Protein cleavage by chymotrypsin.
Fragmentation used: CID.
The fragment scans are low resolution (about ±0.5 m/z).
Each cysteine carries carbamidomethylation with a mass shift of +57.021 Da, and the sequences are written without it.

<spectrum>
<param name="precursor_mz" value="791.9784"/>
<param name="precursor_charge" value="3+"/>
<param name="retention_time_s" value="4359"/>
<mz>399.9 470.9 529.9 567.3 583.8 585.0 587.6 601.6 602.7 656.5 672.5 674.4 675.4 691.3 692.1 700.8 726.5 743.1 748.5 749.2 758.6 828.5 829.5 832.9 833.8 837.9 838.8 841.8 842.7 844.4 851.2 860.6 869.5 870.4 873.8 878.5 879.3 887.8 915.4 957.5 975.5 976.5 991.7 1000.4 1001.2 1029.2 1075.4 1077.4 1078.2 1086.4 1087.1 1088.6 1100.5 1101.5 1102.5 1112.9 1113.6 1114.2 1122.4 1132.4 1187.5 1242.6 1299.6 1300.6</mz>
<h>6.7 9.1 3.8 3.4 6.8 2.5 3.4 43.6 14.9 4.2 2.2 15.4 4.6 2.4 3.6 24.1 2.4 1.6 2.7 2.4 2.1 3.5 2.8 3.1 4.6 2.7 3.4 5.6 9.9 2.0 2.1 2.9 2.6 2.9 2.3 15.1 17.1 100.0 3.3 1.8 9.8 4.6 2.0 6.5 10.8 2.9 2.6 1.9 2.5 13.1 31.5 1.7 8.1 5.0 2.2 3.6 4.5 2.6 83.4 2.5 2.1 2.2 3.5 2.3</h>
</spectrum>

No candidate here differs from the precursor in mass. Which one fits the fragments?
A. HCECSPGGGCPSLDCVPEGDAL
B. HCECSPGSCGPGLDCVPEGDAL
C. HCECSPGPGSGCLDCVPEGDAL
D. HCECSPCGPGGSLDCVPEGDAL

B, HCECSPGSCGPGLDCVPEGDAL. In terms of matched b and y ions, the counts are 13 for A, 17 for B, 12 for C and 11 for D.

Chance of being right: 99%
Ions assigned: 601.6 [y6] | 602.7 [y6 isotope] | 656.5 [b5-H2O] | 674.4 [b5] | 675.4 [b5 isotope] | 828.5 [b7] | 842.7 [y8-H2O] | 860.6 [y8] | 878.5 [b16-H2O(2+)] | 915.4 [b8] | 975.5 [y9] | 976.5 [y9 isotope] | 1029.2 [b19(2+)] | 1075.4 [b9] | 1086.4 [b20(2+)] | 1088.6 [y10]